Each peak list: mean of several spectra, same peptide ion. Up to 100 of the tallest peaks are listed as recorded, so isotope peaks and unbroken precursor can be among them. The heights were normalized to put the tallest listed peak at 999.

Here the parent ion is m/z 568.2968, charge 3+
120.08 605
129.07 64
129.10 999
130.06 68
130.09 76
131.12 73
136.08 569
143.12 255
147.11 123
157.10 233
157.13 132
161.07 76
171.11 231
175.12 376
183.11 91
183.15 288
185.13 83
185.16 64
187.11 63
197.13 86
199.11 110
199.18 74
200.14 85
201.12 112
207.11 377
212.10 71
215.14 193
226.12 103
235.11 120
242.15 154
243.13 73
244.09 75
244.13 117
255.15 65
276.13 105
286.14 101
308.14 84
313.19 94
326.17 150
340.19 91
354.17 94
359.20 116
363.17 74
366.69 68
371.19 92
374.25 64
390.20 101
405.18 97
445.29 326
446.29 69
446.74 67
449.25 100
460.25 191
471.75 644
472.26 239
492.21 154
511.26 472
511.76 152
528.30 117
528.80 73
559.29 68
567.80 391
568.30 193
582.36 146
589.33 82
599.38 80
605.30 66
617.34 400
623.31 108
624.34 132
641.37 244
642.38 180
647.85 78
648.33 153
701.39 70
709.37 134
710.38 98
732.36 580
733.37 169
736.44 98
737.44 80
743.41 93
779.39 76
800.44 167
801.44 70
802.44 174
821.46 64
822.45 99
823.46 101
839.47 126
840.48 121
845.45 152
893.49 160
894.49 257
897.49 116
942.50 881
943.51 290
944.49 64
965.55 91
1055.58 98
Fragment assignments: 175.12 (y(1) +R), 374.25 (y(3) +AK), 445.29 (y(4) +A), 617.34 (y(6) +GN[+0.9840]), 732.36 (y(7) +D), 366.69 (y(7)^2), 845.45 (y(8) +I), 942.50 (y(9) +P), 471.75 (y(9)^2), 1055.58 (y(10) +L), 528.30 (y(10)^2), 157.10 (b(2) +GV), 244.13 (b(3) +S), 647.85 (y(12)-H2O^2), 648.33 (y(12)-NH3^2), 226.12 (b(3)-H2O), 129.10 (a(2)), 568.30 (precursor^3), 244.09 (int GN[+0.9840]A), 286.14 (int IDG), 326.17 (int PID), 340.19 (int ELP), 363.17 (int SFQ), 371.19 (int QEL), 405.18 (int FQE), 492.21 (int SFQE), 120.08 (Imm-F), 446.29 (y(4) M+1), 472.26 (y(9)^2 M+1), 528.80 (y(10)^2 M+1), 733.37 (y(7) M+1), 943.51 (y(9) M+1)
First choice: GVSFQELPIDGN[+0.9840]AAKR [confident]
PTMs: deamidation on N12 | Taxon: Escherichia coli | Order taken from the database: G1-V2, F4-E6, G11-N12, A14-K15

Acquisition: The biological material was derived from Escherichia coli. Fragmentation mode: HCD.